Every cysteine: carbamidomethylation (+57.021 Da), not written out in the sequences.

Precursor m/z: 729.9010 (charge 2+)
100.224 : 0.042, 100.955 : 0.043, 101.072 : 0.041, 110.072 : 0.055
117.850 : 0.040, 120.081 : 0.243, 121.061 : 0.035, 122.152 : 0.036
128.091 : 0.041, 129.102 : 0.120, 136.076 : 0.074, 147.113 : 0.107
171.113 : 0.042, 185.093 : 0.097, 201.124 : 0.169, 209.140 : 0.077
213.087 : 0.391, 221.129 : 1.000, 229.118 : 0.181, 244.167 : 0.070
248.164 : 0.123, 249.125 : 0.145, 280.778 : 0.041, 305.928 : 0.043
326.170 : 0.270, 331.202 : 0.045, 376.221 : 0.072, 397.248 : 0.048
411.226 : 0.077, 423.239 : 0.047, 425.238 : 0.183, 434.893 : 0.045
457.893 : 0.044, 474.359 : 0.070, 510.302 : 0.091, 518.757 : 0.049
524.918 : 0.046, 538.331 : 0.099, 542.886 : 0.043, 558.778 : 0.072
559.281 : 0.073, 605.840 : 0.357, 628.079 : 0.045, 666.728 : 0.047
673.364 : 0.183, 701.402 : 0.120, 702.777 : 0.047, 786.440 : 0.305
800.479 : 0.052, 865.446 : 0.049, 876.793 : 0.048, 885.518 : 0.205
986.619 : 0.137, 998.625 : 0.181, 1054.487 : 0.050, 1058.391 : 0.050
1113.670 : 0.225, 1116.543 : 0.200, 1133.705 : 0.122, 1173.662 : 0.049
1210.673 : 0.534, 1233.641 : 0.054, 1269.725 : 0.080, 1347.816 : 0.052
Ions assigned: [(147.11, "y1 +K"), (248.16, "y2 +T"), (411.23, "y3 +Y"), (510.30, "y4 +V"), (885.52, "y7 +VIY"), (1210.67, "y10 +PDL"), (605.84, "y10(2+)"), (249.13, "b2 +TF"), (673.36, "b6"), (786.44, "b7 +I"), (129.10, "y1-18"), (221.13, "a2"), (185.09, "internal PD-28"), (201.12, "internal DL-28"), (213.09, "internal PD"), (229.12, "internal DL"), (326.17, "internal PDL"), (425.24, "internal PDLV"), (120.08, "imm(F)"), (136.08, "imm(Y)")]
Proposed sequence: TFPDLVIYVYTK [0.99]
Modified residues: none
Formula: C72H107N13O19
Monoisotopic mass: 1457.7806 Da
Precursor error: +4.7 ppm
Matched intensity: 62%
Source protein: 2-5A-dependent ribonuclease (RNASEL, Q05823)
Position in protein: 695-706
Protein's organism: Homo sapiens
Precursor neutral mass: 1457.787 Da

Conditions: Organism: Homo sapiens. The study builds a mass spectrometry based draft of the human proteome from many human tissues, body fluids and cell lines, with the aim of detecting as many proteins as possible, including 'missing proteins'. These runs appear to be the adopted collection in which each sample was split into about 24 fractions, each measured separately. Proteins were proteolysed with trypsin. For these spectra the fragmentation method was HCD.